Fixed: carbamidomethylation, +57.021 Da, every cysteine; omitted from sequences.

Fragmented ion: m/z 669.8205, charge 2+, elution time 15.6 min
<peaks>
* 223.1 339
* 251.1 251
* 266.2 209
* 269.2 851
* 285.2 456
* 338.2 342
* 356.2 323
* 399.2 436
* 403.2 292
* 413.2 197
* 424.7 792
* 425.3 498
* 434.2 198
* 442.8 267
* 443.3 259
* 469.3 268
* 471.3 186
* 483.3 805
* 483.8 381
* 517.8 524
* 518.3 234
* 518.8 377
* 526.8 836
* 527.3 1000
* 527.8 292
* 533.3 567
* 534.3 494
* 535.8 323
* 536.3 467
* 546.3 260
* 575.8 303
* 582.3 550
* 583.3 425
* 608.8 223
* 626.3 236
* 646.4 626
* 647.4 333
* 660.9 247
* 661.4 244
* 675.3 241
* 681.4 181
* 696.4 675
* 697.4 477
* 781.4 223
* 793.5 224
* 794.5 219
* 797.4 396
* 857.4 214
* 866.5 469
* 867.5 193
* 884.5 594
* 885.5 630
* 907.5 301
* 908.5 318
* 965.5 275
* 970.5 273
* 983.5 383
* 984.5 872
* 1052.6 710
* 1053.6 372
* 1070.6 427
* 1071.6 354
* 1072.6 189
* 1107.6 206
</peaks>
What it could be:
1. HFPSINTSVSYS [99%]
Mods: none | Chemical formula: C60H87N15O20 | Intensity explained: 31% | Bonds covered: 8 of 11 | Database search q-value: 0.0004 | Species: Saccharomyces cerevisiae | Specificity: one end was not made by the enzyme
Annotated peaks: y2-H2O at 251.1 | y2 at 269.2 | b2 at 285.2 | y3 at 356.2 | b8 2+ at 442.8 | b4 at 469.3 | b5 at 582.3 | parent-H2O 2+ at 660.9 | b6 at 696.4 | b7 at 797.4 | b8-H2O at 866.5 | b8 at 884.5 | b9-H2O at 965.5 | b9 at 983.5 | b10-H2O at 1052.6 | b10-H2O isotope at 1053.6 | b10 at 1070.6 | b10 isotope at 1071.6

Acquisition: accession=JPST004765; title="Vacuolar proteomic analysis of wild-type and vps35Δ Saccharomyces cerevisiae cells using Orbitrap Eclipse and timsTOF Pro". Origin (species): Saccharomyces cerevisiae. Sample conditions: strain: BY4741; material: isolated vacuoles; genotype: wild type; time: stationary phase. The digesting enzyme was trypsin. Low-resolution MS/MS; allow 0.5 m/z on fragment masses.